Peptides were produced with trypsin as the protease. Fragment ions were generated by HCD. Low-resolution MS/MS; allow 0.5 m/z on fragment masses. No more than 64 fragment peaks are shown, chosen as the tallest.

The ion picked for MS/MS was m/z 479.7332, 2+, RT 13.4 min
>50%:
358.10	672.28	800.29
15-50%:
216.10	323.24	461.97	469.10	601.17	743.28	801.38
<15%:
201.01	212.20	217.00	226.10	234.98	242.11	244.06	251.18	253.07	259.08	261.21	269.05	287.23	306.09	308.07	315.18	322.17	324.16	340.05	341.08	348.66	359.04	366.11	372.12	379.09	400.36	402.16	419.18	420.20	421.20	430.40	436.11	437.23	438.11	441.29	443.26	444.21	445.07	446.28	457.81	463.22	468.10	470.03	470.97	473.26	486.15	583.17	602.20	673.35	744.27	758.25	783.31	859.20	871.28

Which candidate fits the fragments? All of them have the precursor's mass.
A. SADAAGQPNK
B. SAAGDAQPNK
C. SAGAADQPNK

Choose C, SAGAADQPNK.

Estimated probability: 0.99
Interpreted peaks:
| m/z | ion |
|---|---|
| 216.10 | b3 |
| 244.06 | y2-NH3 |
| 259.08 | a4 |
| 261.21 | y2 |
| 269.05 | b4-H2O |
| 287.23 | b4 |
| 340.05 | b5-H2O or y3-H2O |
| 341.08 | y3-NH3 |
| 358.10 | y3 or b5 |
| 372.12 | y7++ |
| 436.11 | y9++ |
| 469.10 | y4-NH3 |
| 470.03 | y4-NH3 isotope |
| 470.97 | parent-H2O++ |
| 473.26 | b6 |
| 486.15 | y4 |
| 601.17 | y5 or b7 |
| 672.28 | y6 |
| 673.35 | y6 isotope |
| 743.28 | y7 |
| 744.27 | y7 isotope |
| 783.31 | y8-NH3 |
| 800.29 | y8 |
| 801.38 | y8 isotope |
| 871.28 | y9 |